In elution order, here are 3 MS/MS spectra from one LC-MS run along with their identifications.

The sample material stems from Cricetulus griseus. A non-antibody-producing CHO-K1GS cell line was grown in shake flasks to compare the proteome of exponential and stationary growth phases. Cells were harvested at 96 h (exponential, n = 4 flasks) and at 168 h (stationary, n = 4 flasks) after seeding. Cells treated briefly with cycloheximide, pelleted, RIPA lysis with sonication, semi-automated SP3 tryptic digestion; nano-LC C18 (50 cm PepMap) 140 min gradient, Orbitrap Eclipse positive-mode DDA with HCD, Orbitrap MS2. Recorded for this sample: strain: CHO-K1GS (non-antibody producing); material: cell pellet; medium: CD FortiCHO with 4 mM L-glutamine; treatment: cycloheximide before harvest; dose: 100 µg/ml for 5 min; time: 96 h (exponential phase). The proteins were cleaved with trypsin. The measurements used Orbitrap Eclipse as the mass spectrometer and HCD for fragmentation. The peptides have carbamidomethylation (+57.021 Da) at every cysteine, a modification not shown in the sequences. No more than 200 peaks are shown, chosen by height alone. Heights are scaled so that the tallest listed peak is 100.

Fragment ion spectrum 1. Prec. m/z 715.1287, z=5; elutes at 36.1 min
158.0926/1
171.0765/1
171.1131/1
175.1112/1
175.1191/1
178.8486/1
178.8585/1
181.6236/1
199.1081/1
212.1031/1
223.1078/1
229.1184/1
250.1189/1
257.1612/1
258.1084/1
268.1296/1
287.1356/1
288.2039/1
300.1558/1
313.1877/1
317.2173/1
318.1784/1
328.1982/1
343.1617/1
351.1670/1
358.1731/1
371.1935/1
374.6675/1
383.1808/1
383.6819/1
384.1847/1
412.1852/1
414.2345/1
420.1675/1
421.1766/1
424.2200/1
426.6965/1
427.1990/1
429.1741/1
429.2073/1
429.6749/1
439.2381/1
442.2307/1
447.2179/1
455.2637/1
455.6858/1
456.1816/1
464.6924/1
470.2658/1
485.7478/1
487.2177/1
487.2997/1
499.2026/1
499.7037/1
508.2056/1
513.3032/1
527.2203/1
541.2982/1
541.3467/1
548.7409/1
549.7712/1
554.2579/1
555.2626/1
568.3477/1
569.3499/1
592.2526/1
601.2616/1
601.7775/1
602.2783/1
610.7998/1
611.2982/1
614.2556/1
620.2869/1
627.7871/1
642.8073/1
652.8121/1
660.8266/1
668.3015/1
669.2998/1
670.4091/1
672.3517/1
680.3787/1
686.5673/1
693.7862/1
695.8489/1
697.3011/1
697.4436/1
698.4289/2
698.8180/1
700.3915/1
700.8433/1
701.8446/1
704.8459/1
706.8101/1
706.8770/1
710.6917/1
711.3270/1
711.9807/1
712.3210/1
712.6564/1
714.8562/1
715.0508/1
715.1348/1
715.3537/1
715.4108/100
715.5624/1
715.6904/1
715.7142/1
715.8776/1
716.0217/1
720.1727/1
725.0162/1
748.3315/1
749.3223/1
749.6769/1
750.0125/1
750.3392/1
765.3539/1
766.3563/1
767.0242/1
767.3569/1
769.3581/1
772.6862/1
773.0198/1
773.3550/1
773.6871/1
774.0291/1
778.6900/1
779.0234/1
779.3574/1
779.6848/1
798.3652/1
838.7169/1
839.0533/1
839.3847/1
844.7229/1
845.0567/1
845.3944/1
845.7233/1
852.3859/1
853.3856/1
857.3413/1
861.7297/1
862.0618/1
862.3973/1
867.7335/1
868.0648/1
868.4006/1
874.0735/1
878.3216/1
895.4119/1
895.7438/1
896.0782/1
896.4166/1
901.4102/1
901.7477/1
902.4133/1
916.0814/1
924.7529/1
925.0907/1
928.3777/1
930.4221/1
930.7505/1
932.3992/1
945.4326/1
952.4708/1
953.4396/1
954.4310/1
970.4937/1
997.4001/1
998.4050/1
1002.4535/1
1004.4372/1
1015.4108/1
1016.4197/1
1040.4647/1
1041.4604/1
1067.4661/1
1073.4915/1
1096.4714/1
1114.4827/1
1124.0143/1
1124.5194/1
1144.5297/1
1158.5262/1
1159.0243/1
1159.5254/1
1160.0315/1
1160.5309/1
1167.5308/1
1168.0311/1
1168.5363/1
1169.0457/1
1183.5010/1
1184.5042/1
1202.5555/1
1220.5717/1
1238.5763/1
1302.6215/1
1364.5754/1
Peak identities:
m/z 175.1191: y1 +R
m/z 554.2579: y4 +SYE
m/z 668.3015: y5 +N
m/z 765.3539: y6 +P
m/z 383.1808: y6++
m/z 852.3859: y7 +S
m/z 426.6965: y7++
m/z 953.4396: y8 +T
m/z 1040.4647: y9 +S
m/z 1238.5763: y11 +PT
m/z 456.1816: b5
m/z 527.2203: b6 +A
m/z 614.2556: b7 +S
m/z 857.3413: b9 +QD
m/z 429.1741: b9++
m/z 928.3777: b10 +A
m/z 464.6924: b10++
m/z 1015.4108: b11 +S
m/z 508.2056: b11++
m/z 1114.4827: b12 +V
m/z 601.2616: b13++ +S
m/z 1364.5754: b14 +Y
m/z 932.3992: b18++
m/z 1067.4661: b21++ +VGN
m/z 711.9807: b21+++
m/z 1124.0143: b22++ +L
m/z 749.6769: b22+++
m/z 1167.5308: b23++ +S
m/z 778.6900: b23+++
m/z 844.7229: b25+++ +PT
m/z 158.0926: y1-NH3
m/z 287.1356: y2-NH3
m/z 748.3315: y6-NH3
m/z 374.6675: y6-NH3++
m/z 711.3270: y13-NH3++
m/z 420.1675: b9-H2O++
m/z 455.6858: b10-H2O++
m/z 997.4001: b11-H2O
m/z 499.2026: b11-H2O++
m/z 1096.4714: b12-H2O
m/z 548.7409: b12-H2O++
m/z 1183.5010: b13-H2O
m/z 592.2526: b13-H2O++
m/z 1158.5262: b23-H2O++
m/z 383.6819: y6++ iso1
m/z 384.1847: y6++ iso2
m/z 427.1990: y7++ iso1
m/z 429.6749: b9++ iso1
m/z 499.7037: b11-H2O++ iso1
m/z 555.2626: y4 iso1
m/z 669.2998: y5 iso1
m/z 712.3210: b21+++ iso1
m/z 712.6564: b21+++ iso2
m/z 750.0125: b22+++ iso1
m/z 766.3563: y6 iso1
m/z 767.3569: y6 iso2
m/z 779.0234: b23+++ iso1
m/z 779.3574: b23+++ iso2
m/z 779.6848: b23+++ iso3
m/z 845.0567: b25+++ iso1
m/z 845.3944: b25+++ iso2
m/z 845.7233: b25+++ iso3
m/z 853.3856: y7 iso1
m/z 998.4050: b11-H2O iso1
m/z 1016.4197: b11 iso1
m/z 1041.4604: y9 iso1
m/z 1124.5194: b22++ iso1
m/z 1159.0243: b23-H2O++ iso1
m/z 1159.5254: b23-H2O++ iso2
m/z 1160.0315: b23-H2O++ iso3
m/z 1168.0311: b23++ iso1
m/z 1168.5363: b23++ iso2
m/z 1169.0457: b23++ iso3
m/z 1184.5042: b13-H2O iso1
Putative IDs:
* SGSSHASQDASVSYPQHHVGNLSPTSTSPNSYER - probable, 90%
Formula: C148H223N47O57; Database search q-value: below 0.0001; Neutral mass: 3570.607 Da

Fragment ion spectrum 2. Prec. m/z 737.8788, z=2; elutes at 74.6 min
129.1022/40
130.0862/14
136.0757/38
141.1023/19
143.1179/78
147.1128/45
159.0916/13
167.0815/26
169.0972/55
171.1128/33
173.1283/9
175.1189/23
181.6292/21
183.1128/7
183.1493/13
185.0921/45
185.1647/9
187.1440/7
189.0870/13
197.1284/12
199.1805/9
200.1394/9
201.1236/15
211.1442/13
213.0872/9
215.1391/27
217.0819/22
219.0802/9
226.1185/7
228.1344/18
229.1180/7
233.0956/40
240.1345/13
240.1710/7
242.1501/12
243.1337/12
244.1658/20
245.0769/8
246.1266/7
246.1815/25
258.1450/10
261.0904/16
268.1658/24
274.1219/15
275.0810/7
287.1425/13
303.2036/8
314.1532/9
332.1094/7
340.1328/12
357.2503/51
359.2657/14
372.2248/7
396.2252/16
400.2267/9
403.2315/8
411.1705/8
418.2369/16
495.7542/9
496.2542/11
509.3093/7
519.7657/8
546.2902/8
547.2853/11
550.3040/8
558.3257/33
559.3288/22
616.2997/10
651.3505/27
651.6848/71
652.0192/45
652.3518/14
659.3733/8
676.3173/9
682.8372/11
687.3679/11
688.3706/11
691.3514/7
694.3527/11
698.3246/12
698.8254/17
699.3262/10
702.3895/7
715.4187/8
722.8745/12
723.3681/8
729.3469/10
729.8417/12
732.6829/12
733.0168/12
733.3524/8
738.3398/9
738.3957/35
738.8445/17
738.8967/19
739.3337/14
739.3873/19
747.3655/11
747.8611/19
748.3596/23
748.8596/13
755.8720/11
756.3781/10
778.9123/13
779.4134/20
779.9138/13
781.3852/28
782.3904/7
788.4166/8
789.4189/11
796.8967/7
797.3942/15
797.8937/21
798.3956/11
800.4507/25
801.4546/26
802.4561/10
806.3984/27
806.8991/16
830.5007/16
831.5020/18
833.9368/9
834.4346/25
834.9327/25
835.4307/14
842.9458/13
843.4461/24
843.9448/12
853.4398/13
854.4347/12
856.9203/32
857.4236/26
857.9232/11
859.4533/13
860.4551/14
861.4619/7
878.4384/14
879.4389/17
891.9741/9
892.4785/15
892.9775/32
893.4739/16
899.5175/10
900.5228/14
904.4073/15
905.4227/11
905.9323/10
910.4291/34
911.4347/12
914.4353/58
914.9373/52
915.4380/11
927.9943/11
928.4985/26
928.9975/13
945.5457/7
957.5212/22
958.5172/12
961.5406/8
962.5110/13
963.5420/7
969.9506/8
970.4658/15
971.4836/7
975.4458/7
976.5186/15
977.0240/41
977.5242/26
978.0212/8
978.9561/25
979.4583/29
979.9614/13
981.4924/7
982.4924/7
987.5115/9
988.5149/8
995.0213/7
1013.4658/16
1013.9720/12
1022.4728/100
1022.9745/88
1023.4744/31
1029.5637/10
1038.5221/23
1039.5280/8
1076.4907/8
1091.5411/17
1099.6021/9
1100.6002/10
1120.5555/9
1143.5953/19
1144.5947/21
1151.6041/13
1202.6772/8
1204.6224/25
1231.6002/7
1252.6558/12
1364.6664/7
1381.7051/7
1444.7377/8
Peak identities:
m/z 147.1128: y1 +K
m/z 246.1815: y2 +V
m/z 558.3257: y5 +PSQ
m/z 687.3679: y6 +E
m/z 800.4507: y7 +L
m/z 899.5175: y8 +V
m/z 1143.5953: y10 +DE
m/z 219.0802: b2 +MS
m/z 129.1022: y1-H2O
m/z 130.0862: y1-NH3
m/z 314.1532: b3-H2O
m/z 559.3288: y5 iso1
m/z 1144.5947: y10 iso1
Putative IDs:
* MSLDEVLEPSQVK - probable, 90%
Formula: C63H107N15O23S; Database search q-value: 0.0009; Neutral mass: 1473.743 Da

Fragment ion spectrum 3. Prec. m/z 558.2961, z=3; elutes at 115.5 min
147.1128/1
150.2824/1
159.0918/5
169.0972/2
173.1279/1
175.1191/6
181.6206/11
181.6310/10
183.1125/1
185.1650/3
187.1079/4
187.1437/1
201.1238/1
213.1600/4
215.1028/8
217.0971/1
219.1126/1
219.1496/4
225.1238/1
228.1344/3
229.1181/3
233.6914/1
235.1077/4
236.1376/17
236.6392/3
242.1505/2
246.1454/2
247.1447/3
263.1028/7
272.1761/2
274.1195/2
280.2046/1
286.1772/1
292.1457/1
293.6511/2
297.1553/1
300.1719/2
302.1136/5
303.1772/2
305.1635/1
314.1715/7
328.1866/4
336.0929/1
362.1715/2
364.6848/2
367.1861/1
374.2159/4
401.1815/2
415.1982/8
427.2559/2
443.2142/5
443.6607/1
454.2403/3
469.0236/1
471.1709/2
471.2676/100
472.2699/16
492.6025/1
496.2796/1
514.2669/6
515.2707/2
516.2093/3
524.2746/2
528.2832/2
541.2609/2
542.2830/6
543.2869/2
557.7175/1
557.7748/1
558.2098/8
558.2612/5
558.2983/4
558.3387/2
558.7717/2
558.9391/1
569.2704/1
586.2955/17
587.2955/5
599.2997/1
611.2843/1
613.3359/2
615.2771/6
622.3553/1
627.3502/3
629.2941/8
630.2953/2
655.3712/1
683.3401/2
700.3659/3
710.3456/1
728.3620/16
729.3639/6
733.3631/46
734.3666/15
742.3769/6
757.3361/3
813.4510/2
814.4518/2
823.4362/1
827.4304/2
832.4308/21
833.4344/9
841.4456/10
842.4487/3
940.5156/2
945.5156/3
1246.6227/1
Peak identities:
m/z 175.1191: y1 +R
m/z 303.1772: y2 +Q
m/z 374.2159: y3 +A
m/z 471.2676: y4 +P
m/z 236.1376: y4++
m/z 586.2955: y5 +D
m/z 293.6511: y5++
m/z 733.3631: y6 +F
m/z 367.1861: y6++
m/z 832.4308: y7 +V
m/z 945.5156: y8 +L
m/z 1246.6227: y10 +DW
m/z 215.1028: b2 +VD
m/z 314.1715: b3 +V
m/z 427.2559: b4 +I
m/z 542.2830: b5 +D
m/z 728.3620: b6 +W
m/z 841.4456: b7 +L
m/z 940.5156: b8 +V
m/z 454.2403: y4-NH3
m/z 569.2704: y5-NH3
m/z 524.2746: b5-H2O
m/z 710.3456: b6-H2O
m/z 823.4362: b7-H2O
m/z 187.1079: a2
m/z 286.1772: a3
m/z 700.3659: a6
m/z 813.4510: a7
m/z 558.2983: p+++
m/z 169.0972: PA internal
m/z 185.1650: VI-CO internal
m/z 201.1238: ID-CO internal
m/z 213.1600: VI internal
m/z 219.1496: VF-CO internal
m/z 229.1181: ID internal
m/z 235.1077: FD-CO internal
m/z 247.1447: VF internal
m/z 263.1028: FD internal
m/z 272.1761: WL-CO internal
m/z 274.1195: DW-CO internal
m/z 297.1553: PAQ internal
m/z 300.1719: WL internal
m/z 302.1136: DW internal
m/z 328.1866: DVI internal
m/z 362.1715: VFD internal
m/z 415.1982: IDW internal
m/z 443.2142: DVID internal
m/z 514.2669: VIDW internal
m/z 528.2832: IDWL internal
m/z 159.0918: immonium W
m/z 236.6392: y4++ iso1
m/z 472.2699: y4 iso1
m/z 515.2707: VIDW internal iso1
m/z 543.2869: b5 iso1
m/z 587.2955: y5 iso1
m/z 729.3639: b6 iso1
m/z 734.3666: y6 iso1
m/z 814.4518: a7 iso1
m/z 833.4344: y7 iso1
m/z 842.4487: b7 iso1
Putative IDs:
* VDVIDWLVFDPAQR - confident, 99%
Formula: C78H117N19O22; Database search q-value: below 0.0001; Organism: Cricetulus griseus; Neutral mass: 1671.866 Da